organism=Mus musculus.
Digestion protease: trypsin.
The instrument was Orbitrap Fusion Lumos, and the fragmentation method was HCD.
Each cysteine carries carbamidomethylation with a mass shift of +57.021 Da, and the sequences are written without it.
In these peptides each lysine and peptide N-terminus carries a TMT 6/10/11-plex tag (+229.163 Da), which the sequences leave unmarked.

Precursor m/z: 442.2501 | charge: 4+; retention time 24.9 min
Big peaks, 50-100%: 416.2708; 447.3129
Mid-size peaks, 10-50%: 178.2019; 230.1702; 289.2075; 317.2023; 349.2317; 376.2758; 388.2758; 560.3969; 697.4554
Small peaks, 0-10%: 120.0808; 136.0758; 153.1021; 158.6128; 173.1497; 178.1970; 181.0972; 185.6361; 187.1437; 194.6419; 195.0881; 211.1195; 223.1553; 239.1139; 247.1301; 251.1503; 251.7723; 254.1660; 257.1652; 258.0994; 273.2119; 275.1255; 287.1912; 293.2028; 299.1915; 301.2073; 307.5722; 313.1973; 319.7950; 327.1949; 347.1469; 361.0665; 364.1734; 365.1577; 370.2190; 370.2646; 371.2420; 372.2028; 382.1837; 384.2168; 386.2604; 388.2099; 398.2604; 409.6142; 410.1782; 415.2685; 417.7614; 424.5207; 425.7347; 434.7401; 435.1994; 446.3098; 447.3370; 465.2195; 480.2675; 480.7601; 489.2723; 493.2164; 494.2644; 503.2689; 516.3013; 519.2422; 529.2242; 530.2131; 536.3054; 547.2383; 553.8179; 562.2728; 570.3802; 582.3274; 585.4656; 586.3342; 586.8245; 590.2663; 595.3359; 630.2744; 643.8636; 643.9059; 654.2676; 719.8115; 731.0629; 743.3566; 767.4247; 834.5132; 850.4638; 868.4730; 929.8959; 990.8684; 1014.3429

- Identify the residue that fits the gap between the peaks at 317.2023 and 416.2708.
  Subtraction gives 99.0685, which matches the residue mass of valine (V) (99.0684).

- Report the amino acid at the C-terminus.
  Lysine, K.

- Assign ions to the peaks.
  y1+ = 376.2758; y2+ = 447.3129; y3+ = 560.3969; y4+ = 697.4554; y4++ = 349.2317; y5+ = 834.5132; y5++ = 417.7614; y8++ = 553.8179; b1+ = 317.2023; b2+ = 416.2708; y7-H2O++ = 516.3013; b2-H2O+ = 398.2604; b6-CH4SO+ = 767.4247; b7-CH4SO+ = 868.4730; a1+ = 289.2075; a2+ = 388.2758; internal TH-CO = 211.1195; internal HL-CO = 223.1553; internal TH = 239.1139; internal HH-CO = 247.1301; internal HL = 251.1503; internal HH = 275.1255; internal HHL = 388.2099; internal GNTH = 410.1782; internal PM(ox)GNTH = 654.2676; intact tag = 230.1702

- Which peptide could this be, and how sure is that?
  - SVPM(ox)GNTHHLAK [99%]

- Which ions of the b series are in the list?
  b1 and b2.

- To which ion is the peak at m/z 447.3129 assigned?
  The peak at m/z 447.3129 is assigned to y2+, which represents the last 2 residues (AK), charge 1+.

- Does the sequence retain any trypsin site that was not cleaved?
  No missed cleavages.

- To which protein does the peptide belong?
  Importin-4 (Ipo4, Q8VI75), residues 446 to 457.